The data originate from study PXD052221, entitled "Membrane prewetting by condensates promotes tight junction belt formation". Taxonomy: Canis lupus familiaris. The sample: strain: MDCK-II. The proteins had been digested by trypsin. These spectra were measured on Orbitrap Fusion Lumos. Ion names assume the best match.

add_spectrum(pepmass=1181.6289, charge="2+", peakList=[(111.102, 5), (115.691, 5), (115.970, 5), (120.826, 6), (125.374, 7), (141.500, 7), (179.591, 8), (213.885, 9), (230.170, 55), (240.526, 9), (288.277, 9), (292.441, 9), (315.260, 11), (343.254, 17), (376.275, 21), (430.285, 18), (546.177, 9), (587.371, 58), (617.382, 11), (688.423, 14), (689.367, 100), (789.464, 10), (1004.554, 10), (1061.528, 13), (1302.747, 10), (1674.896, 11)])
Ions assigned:
689.367  b5
587.371  y3
230.170  tag ion
376.275  y1
430.285  b2
343.254  b1
688.423  y4
1061.528  b9
315.260  a1
1004.554  y7
789.464  y5
Likeliest peptide: (+229.16)-LSSGDPSTSPSLSQTTPNK(+229.16)
Certainty: very strong, 99%
Other contenders: n/a
Formula: C94[13C]8H170N24[15N]2O37
Theoretical neutral mass: 2361.2429 Da
Bond coverage: 9 of 18
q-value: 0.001
Precursor neutral mass: 2361.243 Da